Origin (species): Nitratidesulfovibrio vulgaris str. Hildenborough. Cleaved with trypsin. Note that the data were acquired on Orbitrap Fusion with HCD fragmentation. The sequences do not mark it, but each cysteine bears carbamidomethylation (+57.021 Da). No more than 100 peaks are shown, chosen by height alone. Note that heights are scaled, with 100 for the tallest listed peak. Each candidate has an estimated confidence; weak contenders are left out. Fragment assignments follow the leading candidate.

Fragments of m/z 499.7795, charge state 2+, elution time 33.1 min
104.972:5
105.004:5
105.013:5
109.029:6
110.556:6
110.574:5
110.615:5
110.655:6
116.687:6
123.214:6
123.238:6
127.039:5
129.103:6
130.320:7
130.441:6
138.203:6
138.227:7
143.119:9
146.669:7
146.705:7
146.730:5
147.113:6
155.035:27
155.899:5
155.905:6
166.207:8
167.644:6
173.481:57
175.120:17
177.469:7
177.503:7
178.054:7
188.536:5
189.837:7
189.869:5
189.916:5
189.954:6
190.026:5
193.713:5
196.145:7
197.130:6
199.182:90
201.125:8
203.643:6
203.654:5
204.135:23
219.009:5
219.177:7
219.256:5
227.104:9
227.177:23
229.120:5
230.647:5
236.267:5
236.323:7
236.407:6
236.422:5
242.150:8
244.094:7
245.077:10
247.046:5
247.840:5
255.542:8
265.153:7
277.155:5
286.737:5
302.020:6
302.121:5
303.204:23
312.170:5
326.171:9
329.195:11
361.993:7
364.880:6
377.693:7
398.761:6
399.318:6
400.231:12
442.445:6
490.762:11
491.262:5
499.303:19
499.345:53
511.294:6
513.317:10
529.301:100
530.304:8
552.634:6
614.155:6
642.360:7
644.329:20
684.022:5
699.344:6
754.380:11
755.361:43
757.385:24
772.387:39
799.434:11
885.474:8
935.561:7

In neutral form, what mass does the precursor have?
The m/z less the proton mass (1.00728), all multiplied by 2, is 997.544 Da.

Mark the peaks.
y1+: 147.113
y2+: 204.135
y3+: 303.204
y5+: 529.301
y5++: 265.153
y6+: 644.329
y7+: 772.387
y8+: 885.474
b2+: 227.177
y1-H2O+: 129.103
y5-H2O+: 511.294
y7-H2O+: 754.380
y7-NH3+: 755.361
y7-H2O++: 377.693
a2+: 199.182
int. PEV: 326.171
y5+ 13C: 530.304

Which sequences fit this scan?
- LLQDPEVGK (99%)

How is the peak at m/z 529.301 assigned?
The peak at m/z 529.301 is assigned to y5+, which represents the last 5 residues (PEVGK), charge 1+.

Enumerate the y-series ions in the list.
y1, y2, y3, y5, y6, y7 and y8.